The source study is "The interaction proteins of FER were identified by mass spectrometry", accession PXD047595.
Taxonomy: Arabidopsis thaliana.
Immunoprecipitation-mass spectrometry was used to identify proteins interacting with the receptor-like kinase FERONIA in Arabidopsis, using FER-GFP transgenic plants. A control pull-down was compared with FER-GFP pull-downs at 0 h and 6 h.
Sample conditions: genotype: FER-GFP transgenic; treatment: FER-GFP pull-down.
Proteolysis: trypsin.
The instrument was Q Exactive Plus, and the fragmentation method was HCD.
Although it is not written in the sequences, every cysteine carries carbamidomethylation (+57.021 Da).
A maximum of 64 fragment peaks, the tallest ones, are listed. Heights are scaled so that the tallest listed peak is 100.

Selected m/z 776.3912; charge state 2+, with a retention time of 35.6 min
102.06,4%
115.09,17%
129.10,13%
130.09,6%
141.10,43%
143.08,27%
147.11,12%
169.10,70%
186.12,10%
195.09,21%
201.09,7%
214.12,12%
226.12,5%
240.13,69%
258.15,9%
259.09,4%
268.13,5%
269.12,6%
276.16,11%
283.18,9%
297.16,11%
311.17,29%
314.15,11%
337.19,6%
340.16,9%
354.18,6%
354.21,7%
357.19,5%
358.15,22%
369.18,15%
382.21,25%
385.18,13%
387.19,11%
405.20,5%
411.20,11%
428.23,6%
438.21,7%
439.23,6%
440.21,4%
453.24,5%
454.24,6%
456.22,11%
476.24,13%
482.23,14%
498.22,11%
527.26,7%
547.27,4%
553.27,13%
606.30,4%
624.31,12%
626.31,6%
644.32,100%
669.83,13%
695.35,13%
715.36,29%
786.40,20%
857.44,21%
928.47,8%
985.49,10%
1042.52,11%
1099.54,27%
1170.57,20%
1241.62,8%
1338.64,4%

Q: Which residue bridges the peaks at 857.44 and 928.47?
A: The spacing of 71.03 matches alanine (A), whose residue mass is 71.04.

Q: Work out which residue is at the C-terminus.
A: K, that is, lysine.

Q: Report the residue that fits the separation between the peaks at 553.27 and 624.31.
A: The difference is 71.04, which corresponds to alanine (A), residue mass 71.04.

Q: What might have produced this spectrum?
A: AAPAAGGGAAAAAPAAEEK (high)

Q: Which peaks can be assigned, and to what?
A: 147.11 [y1], 276.16 [y2], 405.20 [y3], 476.24 [y4], 547.27 [y5], 644.32 [y6], 715.36 [y7], 786.40 [y8], 857.44 [y9], 928.47 [y10], 1170.57 [y14], 1241.62 [y15], 143.08 [b2], 240.13 [b3], 311.17 [b4], 382.21 [b5], 439.23 [b6], 553.27 [b8], 624.31 [b9], 695.35 [b10], 129.10 [y1-H2O], 130.09 [y1-NH3], 258.15 [y2-H2O], 387.19 [y3-H2O], 626.31 [y6-H2O], 606.30 [b9-H2O], 115.09 [a2], 283.18 [a4], 354.21 [a5], 141.10 [internal-AP-CO], 169.10 [internal-AP], 201.09 [internal-AE], 214.12 [internal-AAA], 259.09 [internal-EE], 297.16 [internal-PAAG], 354.18 [internal-PAAGG], 369.18 [internal-PAAE], 411.20 [internal-PAAGGG], 498.22 [internal-PAAEE], 102.06 [imm. E]

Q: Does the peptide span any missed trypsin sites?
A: Missed sites: 0.

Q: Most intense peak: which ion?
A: The ion y6 gives the peak at m/z 644.32; it corresponds to the last 6 residues (PAAEEK), charge 1+.